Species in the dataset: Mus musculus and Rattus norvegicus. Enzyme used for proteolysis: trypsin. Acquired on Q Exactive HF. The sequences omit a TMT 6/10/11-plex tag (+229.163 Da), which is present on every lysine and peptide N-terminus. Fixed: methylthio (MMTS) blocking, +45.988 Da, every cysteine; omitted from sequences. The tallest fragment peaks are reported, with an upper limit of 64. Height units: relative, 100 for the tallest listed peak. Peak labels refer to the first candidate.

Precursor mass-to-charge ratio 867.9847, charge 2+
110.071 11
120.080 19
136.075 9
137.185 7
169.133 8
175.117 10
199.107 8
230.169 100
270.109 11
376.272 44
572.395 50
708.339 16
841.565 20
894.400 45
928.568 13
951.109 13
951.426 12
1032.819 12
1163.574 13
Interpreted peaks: 120.080 is immonium F; 230.169 is intact tag; 376.272 is y1; 572.395 is y3; 708.339 is b4; 841.565 is y6; 894.400 is b6; 951.426 is b7; 1163.574 is b9
First choice: FSEDADGVLPVK
Estimated probability: 90%
Mods: only the fixed ones
Chemical formula: C73[13C]8H129N15[15N]2O24
Calculated monoisotopic mass: 1733.9605 Da
Intensity explained: 76%
Bond coverage: 5 of 11
Order not fixed by the main ion series: F1-D4, A5-D6, V8-L9, P10-V11